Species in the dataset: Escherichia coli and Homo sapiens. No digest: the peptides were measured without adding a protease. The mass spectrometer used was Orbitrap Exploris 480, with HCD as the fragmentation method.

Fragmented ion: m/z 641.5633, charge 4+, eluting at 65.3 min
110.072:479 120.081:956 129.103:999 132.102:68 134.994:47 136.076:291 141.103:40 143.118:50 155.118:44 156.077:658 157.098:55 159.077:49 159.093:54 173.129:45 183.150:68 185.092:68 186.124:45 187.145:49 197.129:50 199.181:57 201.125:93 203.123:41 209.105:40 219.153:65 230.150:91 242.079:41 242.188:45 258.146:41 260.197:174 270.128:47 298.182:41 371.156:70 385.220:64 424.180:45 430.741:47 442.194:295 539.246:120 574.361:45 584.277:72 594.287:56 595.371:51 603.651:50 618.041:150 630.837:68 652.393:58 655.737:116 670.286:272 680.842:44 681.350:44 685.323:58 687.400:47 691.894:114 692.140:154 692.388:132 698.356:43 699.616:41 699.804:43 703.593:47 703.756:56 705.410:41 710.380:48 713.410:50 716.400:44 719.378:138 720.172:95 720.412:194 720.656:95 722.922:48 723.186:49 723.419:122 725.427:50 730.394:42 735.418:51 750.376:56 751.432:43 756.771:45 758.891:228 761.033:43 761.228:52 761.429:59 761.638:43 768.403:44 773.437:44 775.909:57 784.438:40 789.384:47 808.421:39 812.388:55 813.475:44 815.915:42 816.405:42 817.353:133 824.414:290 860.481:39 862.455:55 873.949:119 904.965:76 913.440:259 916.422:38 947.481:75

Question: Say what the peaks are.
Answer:
mz,ion
110.072,imm(H)
120.081,imm(F)
132.102,y1
136.076,imm(Y)
157.098,a2
185.092,b2
187.145,y3^2+
242.188,y2-H2O
260.197,y2
371.156,b4
424.180,b5-H2O
442.194,b5
539.246,b6
574.361,y5
670.286,b7
680.842,y11^2+
750.376,y13-NH3^2+
758.891,y13^2+
817.353,b8
824.414,y14^2+
873.949,y15^2+
916.422,b9
947.481,y16^2+

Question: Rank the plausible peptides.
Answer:
1) PSADAPMFVMGVNHEKYDNSLKI | firm, 99%

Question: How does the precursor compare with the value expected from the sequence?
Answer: Taking 641.5634 as the calculated m/z, the error equals -0.2 ppm.

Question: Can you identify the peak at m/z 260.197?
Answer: m/z 260.197 corresponds to y2, i.e. the last 2 residues (KI), charge 1+.

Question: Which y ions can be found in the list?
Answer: y1, y2, y3, y5, y11, y13, y14, y15 and y16.